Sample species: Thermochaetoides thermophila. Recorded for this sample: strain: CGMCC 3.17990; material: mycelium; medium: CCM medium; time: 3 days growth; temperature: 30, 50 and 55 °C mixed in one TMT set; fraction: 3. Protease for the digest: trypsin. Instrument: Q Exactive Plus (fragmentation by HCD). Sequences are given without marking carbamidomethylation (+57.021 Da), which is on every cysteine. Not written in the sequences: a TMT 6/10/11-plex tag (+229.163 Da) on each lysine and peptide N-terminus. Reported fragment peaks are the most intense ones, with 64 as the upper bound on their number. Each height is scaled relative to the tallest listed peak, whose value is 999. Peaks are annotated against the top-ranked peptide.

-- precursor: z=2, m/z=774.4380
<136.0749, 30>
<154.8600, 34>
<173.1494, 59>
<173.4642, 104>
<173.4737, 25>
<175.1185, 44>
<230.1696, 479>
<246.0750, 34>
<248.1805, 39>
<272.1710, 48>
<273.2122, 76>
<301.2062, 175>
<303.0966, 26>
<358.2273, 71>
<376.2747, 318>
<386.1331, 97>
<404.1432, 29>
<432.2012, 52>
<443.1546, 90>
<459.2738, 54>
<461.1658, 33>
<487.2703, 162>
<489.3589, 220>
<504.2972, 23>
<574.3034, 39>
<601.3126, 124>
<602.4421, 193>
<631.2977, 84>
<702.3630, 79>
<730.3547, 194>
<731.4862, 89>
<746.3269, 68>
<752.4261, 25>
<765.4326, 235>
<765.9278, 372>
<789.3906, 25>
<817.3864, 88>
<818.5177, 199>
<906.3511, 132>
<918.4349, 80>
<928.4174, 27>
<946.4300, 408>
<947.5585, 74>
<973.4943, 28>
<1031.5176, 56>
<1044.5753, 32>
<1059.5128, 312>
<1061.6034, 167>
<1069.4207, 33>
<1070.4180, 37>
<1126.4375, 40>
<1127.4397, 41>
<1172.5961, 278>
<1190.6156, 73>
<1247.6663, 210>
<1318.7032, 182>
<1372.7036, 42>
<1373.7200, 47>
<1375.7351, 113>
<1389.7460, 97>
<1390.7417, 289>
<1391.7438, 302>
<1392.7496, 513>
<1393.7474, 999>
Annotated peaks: intact tag = 230.1696, b(7)+ = 946.4300, prec-NH3++ = 765.9278, y(1)+ = 376.2747, b(8)+ = 1059.5128, b(9)+ = 1172.5961, prec-H2O++ = 765.4326, y(2)+ = 489.3589, y(9)+ = 1247.6663, y(5)+ = 818.5177, b(5)+ = 730.3547, y(3)+ = 602.4421, b(1)+ = 301.2062, y(7)+ = 1061.6034, b(3)+ = 487.2703, b(4)+ = 601.3126, y(4)+ = 731.4862, b(6)+ = 817.3864, a(7)+ = 918.4349, a(5)+ = 702.3630, a(1)+ = 273.2122, y(6)+ = 947.5585, b(2)+ = 358.2273, a(8)+ = 1031.5176, a(3)+ = 459.2738, y(7)-NH3+ = 1044.5753, b(7)-H2O+ = 928.4174, a(6)+ = 789.3906
Peptide call: AGENESEILK
Reliability: near certain
Elemental formula: C61[13C]8H116N14[15N]2O23
Monoisotopic mass: 1546.8608 Da
Error: +0.4 ppm
Matched intensity: 55%
Bonds covered: 9 of 9
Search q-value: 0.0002
Protein: Thioredoxin-like protein (CTHT_0014430, G0S1Q4)
Protein positions: 115-124
Residues the ladder does not order: none